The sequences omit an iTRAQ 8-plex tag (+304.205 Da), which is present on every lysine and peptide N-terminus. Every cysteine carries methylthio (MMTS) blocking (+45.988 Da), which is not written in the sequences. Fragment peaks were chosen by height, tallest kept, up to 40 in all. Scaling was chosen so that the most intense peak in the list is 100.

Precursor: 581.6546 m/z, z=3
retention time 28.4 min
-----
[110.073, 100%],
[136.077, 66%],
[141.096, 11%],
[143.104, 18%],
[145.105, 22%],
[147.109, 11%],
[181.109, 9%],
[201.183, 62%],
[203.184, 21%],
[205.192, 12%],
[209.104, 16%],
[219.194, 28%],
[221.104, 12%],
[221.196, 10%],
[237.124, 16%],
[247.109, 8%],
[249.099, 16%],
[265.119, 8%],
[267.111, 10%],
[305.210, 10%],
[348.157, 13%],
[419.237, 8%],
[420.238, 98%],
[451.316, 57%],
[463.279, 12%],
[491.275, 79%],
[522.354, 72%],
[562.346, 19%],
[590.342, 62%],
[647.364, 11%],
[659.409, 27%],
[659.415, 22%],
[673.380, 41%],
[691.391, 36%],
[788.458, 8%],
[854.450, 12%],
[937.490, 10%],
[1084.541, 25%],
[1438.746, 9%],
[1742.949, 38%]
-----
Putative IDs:
1. DAVTYTEHAK | 0.99
Modified residues: only the fixed ones; Molecular formula: C63[13C]14H123N19[15N]2O24; Calculated mass: 1741.9460 Da; Matched intensity: 73%; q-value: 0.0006; Organism: Homo sapiens; Neutral mass: 1741.942 Da
What each peak is: 451.316 [y1] | 522.354 [y2] | 659.415 [y3] | 788.458 [y4] | 420.238 [b1] | 491.275 [b2] | 590.342 [b3] | 691.391 [b4] | 854.450 [b5] | 1084.541 [b7] | 673.380 [b4-H2O] | 937.490 [b6-H2O] | 463.279 [a2] | 562.346 [a3] | 1742.949 [parent] | 181.109 [int. HA-CO] | 209.104 [int. HA] | 237.124 [int. TY-CO] | 265.119 [int. TY] | 110.073 [imm. H] | 136.077 [imm. Y] | 305.210 [tag ion]

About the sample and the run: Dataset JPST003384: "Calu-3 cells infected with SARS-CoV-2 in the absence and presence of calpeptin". The sample originates from Homo sapiens. The sample: strain: Calu-3; material: cells. The protease here was trypsin. The spectra were recorded on TripleTOF 5600.